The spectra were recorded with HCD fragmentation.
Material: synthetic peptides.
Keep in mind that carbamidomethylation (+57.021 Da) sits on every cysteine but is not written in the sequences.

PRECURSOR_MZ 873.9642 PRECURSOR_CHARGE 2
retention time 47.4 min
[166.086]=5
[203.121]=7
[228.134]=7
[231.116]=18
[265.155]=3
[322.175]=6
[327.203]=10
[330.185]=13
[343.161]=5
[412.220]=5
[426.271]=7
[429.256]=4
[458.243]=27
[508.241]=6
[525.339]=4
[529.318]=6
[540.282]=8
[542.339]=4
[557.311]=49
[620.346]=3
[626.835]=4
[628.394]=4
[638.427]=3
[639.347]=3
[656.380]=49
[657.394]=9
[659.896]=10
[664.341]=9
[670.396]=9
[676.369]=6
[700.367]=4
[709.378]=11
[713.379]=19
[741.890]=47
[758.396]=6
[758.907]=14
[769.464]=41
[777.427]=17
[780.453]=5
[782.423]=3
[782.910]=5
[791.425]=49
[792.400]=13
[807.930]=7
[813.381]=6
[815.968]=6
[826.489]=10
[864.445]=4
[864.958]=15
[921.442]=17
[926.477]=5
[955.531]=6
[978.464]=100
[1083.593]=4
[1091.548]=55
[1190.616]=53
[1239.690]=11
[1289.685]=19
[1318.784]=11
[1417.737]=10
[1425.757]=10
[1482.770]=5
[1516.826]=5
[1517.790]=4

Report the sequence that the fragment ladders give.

The precursor's neutral mass is 1745.914 Da, given m/z 873.9642 and charge 2+.

The y series goes from the C-terminus, and its starting value is water plus a proton (19.018):
y1 166.086: +147.068 = F
y2 265.155: +99.069 = V
y3 322.175: +57.020 = G
y(n) 508.241: +186.066 = possibly W, or A + D, or E + G (order not shown)
y(n) 664.341: +156.100 = R
y(n) 792.400: +128.059 = Q
y(n) 921.442: +129.042 = E
y(n) 978.464: +57.022 = G
y(n) 1091.548: +113.084 = L/I
y(n) 1190.616: +99.068 = V
y(n) 1289.685: +99.069 = V
y(n) 1417.737: +128.052 = Q
From the final y ion to the full peptide (MH+): 329.18 = a stretch that the mass alone does not identify

Start at 1.007 (a proton) and follow the b series from the N-terminus:
b2 231.116: +230.109 = possibly E + T, or M + V (order not shown)
b3 330.185: +99.069 = V
b4 458.243: +128.058 = Q
b5 557.311: +99.068 = V
b6 656.380: +99.069 = V
b7 769.464: +113.084 = L/I
b8 826.489: +57.025 = G
b9 955.531: +129.042 = E
b10 1083.593: +128.062 = Q
b11 1239.690: +156.097 = R
b(n) 1425.757: +186.067 = possibly W, or A + D, or E + G (order not shown)
b(n) 1482.770: +57.013 = G
From the last b ion to the whole peptide (MH+ - H2O): 246.14 = possibly F + V (order not shown)

Putting the steps together: {230.109}VQVVLGEQR{186.067}GVF. This is not a full sequence. I and L are not distinguished.

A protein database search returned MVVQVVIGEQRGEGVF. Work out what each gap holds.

230.109 Da is MV, whose residues add up to 230.109.
186.067 Da is GE, whose residues add up to 186.064.
The whole peptide comes to 1745.913 Da, against 1745.914 measured.

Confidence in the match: secure
What each peak is:
166.086 → y1+
265.155 → y2+
322.175 → y3+
508.241 → y5+
664.341 → y6+
792.400 → y7+
921.442 → y8+
978.464 → y9+
1091.548 → y10+
1190.616 → y11+
1289.685 → y12+
1417.737 → y13+
709.378 → y13++
758.907 → y14++
231.116 → b2+
330.185 → b3+
458.243 → b4+
557.311 → b5+
656.380 → b6+
769.464 → b7+
826.489 → b8+
955.531 → b9+
1083.593 → b10+
1239.690 → b11+
620.346 → b11++
1425.757 → b13+
713.379 → b13++
1482.770 → b14+
741.890 → b14++
791.425 → b15++
700.367 → y13-H2O++
540.282 → b5-NH3+
782.423 → b15-H2O++
782.910 → b15-NH3++
203.121 → a2+
529.318 → a5+
864.958 → parent-H2O++
228.134 → int(VQ)
327.203 → int(VVQ)
343.161 → int(GEGV)
426.271 → int(VVQV)